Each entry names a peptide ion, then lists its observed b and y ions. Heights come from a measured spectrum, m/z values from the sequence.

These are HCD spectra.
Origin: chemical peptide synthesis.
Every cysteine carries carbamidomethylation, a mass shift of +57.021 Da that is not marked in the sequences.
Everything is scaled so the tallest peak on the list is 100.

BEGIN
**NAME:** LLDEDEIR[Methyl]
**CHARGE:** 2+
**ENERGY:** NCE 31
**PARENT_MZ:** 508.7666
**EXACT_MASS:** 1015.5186
m/z 189.135 (7) <y1>
m/z 227.175 (12) <b2>
m/z 302.219 (10) <y2>
m/z 342.202 (4) <b3>
m/z 431.261 (8) <y3>
m/z 452.225 (1) <y7^2>
m/z 546.288 (10) <y4>
m/z 675.331 (18) <y5>
m/z 790.358 (100) <y6>
m/z 903.442 (22) <y7>
END

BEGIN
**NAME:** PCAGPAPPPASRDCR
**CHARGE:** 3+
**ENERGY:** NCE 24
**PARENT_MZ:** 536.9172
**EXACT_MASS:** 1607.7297
m/z 258.091 (25) <b2>
m/z 329.128 (12) <b3>
m/z 335.150 (12) <y2>
m/z 386.149 (10) <b4>
m/z 479.730 (2) <y8^2>
m/z 528.256 (100) <y9^2>
m/z 554.239 (5) <b6>
m/z 563.775 (2) <y10^2>
m/z 612.301 (38) <y11^2>
m/z 637.801 (14) <b13^2>
m/z 640.812 (50) <y12^2>
m/z 676.330 (83) <y13^2>
m/z 748.345 (7) <b8>
m/z 756.346 (18) <y14^2>
END

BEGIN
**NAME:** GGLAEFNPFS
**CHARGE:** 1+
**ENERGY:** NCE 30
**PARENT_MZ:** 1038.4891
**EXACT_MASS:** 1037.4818
m/z 228.134 (17) <b3>
m/z 253.118 (15) <y2>
m/z 299.171 (19) <b4>
m/z 350.171 (100) <y3>
m/z 428.214 (26) <b5>
m/z 464.214 (37) <y4>
m/z 575.282 (20) <b6>
m/z 786.378 (8) <b8>
END

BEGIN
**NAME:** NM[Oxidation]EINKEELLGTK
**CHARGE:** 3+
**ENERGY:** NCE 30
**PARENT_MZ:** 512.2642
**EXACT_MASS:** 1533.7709
m/z 147.113 (29) <y1>
m/z 209.637 (2) <y4^2>
m/z 248.160 (11) <y2>
m/z 262.086 (38) <b2>
m/z 266.179 (5) <y5^2>
m/z 305.182 (59) <y3>
m/z 373.679 (2) <b6^2>
m/z 391.128 (15) <b3>
m/z 418.266 (50) <y4>
m/z 459.269 (17) <y8^2>
m/z 504.212 (6) <b4>
m/z 516.290 (57) <y9^2>
m/z 531.350 (39) <y5>
m/z 572.832 (100) <y10^2>
m/z 618.255 (2) <b5>
m/z 637.354 (76) <y11^2>
m/z 660.393 (43) <y6>
m/z 710.871 (23) <y12^2>
m/z 746.350 (2) <b6>
m/z 789.435 (40) <y7>
m/z 917.530 (11) <y8>
m/z 1004.435 (6) <b8>
m/z 1031.573 (9) <y9>
m/z 1117.519 (2) <b9>
END

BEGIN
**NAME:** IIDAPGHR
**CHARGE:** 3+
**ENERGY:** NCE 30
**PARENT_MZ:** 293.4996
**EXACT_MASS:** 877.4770
m/z 156.593 (3) <y2^2>
m/z 175.119 (41) <y1>
m/z 227.175 (2) <b2>
m/z 233.630 (90) <y4^2>
m/z 269.148 (6) <y5^2>
m/z 312.178 (17) <y2>
m/z 369.199 (72) <y3>
m/z 466.252 (100) <y4>
m/z 537.289 (45) <y5>
m/z 652.316 (40) <y6>
END

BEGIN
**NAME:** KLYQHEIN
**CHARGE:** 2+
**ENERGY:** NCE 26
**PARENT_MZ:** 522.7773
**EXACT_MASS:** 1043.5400
m/z 133.061 (38) <y1>
m/z 242.186 (7) <b2>
m/z 246.145 (22) <y2>
m/z 335.687 (7) <b5^2>
m/z 400.208 (94) <b6^2>
m/z 456.751 (100) <b7^2>
m/z 512.246 (22) <y4>
m/z 533.308 (6) <b4>
m/z 640.305 (8) <y5>
m/z 670.367 (23) <b5>
m/z 799.410 (43) <b6>
m/z 803.368 (31) <y6>
m/z 912.494 (25) <b7>
m/z 916.452 (22) <y7>
END

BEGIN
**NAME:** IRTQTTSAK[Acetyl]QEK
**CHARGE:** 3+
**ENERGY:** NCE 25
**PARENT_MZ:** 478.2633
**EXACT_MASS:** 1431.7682
m/z 147.113 (8) <y1>
m/z 250.153 (4) <b4^2>
m/z 270.192 (3) <b2>
m/z 276.155 (4) <y2>
m/z 287.663 (4) <y4^2>
m/z 300.677 (8) <b5^2>
m/z 323.182 (10) <y5^2>
m/z 351.201 (7) <b6^2>
m/z 366.698 (26) <y6^2>
m/z 371.240 (1) <b3>
m/z 394.717 (1) <b7^2>
m/z 404.214 (10) <y3>
m/z 417.222 (8) <y7^2>
m/z 430.235 (1) <b8^2>
m/z 499.299 (19) <b4>
m/z 515.288 (1) <b9^2>
m/z 574.320 (35) <y4>
m/z 600.346 (25) <b5>
m/z 643.839 (1) <b11^2>
m/z 645.357 (38) <y5>
m/z 660.349 (2) <y11^2>
m/z 701.394 (16) <b6>
m/z 732.389 (100) <y6>
m/z 788.426 (3) <b7>
m/z 833.436 (19) <y7>
m/z 859.463 (3) <b8>
m/z 934.484 (3) <y8>
END

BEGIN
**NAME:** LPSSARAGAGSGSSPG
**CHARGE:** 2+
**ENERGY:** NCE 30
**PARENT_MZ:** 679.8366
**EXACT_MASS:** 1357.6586
m/z 173.092 (100) <y2>
m/z 211.144 (5) <b2>
m/z 260.124 (16) <y3>
m/z 298.176 (2) <b3>
m/z 506.762 (2) <b12^2>
m/z 550.278 (5) <b13^2>
m/z 593.794 (7) <b14^2>
m/z 612.346 (2) <b6>
m/z 623.295 (17) <y15^2>
m/z 683.383 (1) <b7>
m/z 740.405 (1) <b8>
m/z 811.442 (3) <b9>
m/z 868.464 (2) <b10>
m/z 903.428 (1) <y11>
m/z 955.496 (3) <b11>
m/z 974.465 (2) <y12>
m/z 1012.517 (4) <b12>
m/z 1061.497 (3) <y13>
m/z 1099.549 (10) <b13>
m/z 1148.529 (10) <y14>
m/z 1186.581 (42) <b14>
m/z 1245.582 (3) <y15>
END

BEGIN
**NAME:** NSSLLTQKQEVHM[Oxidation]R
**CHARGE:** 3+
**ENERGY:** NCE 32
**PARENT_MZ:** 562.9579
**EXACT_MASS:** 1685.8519
m/z 175.119 (10) <y1>
m/z 202.082 (53) <b2>
m/z 230.110 (17) <y3^2>
m/z 279.644 (6) <y4^2>
m/z 289.114 (11) <b3>
m/z 322.154 (13) <y2>
m/z 402.198 (4) <b4>
m/z 408.195 (1) <y6^2>
m/z 459.213 (29) <y3>
m/z 472.243 (18) <y7^2>
m/z 515.282 (1) <b5>
m/z 536.272 (17) <y8^2>
m/z 558.282 (16) <y4>
m/z 586.796 (85) <y9^2>
m/z 616.330 (3) <b6>
m/z 643.338 (100) <y10^2>
m/z 687.324 (21) <y5>
m/z 699.880 (51) <y11^2>
m/z 743.396 (91) <y12^2>
m/z 744.389 (9) <b7>
m/z 786.912 (34) <y13^2>
m/z 815.383 (34) <y6>
m/z 943.478 (16) <y7>
m/z 1071.536 (6) <y8>
m/z 1172.584 (9) <y9>
m/z 1285.668 (1) <y10>
END